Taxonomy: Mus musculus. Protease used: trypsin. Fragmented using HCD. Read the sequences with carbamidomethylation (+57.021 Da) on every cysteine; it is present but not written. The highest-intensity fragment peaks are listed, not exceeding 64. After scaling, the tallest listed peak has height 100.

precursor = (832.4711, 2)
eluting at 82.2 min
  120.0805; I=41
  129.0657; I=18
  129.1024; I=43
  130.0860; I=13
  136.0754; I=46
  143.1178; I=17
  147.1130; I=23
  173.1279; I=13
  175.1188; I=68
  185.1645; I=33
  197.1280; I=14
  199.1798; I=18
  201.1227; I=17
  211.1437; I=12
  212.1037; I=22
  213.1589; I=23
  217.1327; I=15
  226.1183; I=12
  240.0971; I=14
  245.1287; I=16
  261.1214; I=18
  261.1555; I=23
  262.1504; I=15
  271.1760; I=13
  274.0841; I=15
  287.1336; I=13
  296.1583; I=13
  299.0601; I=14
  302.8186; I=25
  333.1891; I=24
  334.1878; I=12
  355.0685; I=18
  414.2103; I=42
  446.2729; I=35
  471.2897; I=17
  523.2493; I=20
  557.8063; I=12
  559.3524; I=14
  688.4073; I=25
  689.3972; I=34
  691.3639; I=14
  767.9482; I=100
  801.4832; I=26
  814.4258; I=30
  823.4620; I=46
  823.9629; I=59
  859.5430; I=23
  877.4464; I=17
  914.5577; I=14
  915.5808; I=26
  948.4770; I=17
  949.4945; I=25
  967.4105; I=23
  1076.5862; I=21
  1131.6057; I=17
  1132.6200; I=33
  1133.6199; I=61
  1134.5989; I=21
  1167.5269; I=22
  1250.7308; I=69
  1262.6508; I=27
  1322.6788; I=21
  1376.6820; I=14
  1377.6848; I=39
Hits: {"EQRPFFPVLYVIR": "fairly high"}
Calculated mass: 1662.9246 Da | Precursor error: +1.8 ppm | Explained intensity: 32% | Bond coverage: 5 of 12 | Protein match: Protein transport protein Sec24A (Sec24a, Q3U2P1) | Order taken from the database: Q2-R3, P4-F6, P7-L9, Y10-I12
Peak identities:
* 120.0805 = immonium F
* 136.0754 = immonium Y
* 175.1188 = y1
* 240.0971 = b2-18
* 271.1760 = y2-17
* 414.2103 = b3
* 557.8063 = b9^2
* 767.9482 = y12^2
* 823.4620 = precursor-18^2
* 823.9629 = precursor-17^2
* 859.5430 = y7
* 1250.7308 = y10